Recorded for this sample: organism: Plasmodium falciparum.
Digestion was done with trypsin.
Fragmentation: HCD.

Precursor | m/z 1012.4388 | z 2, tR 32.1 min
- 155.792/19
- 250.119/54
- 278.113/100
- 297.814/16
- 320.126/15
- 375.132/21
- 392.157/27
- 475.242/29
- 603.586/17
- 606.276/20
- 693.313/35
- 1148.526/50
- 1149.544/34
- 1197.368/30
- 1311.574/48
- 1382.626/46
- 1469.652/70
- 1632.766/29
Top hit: NYNYSAYNNNLSMWNR, confident, 99%
Mods: none
Chemical formula: C88H122N26O28S
Theoretical neutral mass: 2022.8643 Da
Precursor mass error: -0.6 ppm
Bonds covered: 9 of 15
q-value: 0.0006
Measured neutral mass: 2022.863 Da
Assigned peaks:
- 155.792/19 unknown
- 250.119/54 a2
- 278.113/100 b2
- 297.814/16 unknown
- 320.126/15 unknown
- 375.132/21 b3-NH3
- 392.157/27 b3
- 475.242/29 y3
- 603.586/17 unknown
- 606.276/20 y4
- 693.313/35 y5
- 1148.526/50 y9
- 1149.544/34 unknown
- 1197.368/30 unknown
- 1311.574/48 y10
- 1382.626/46 y11
- 1469.652/70 y12
- 1632.766/29 unknown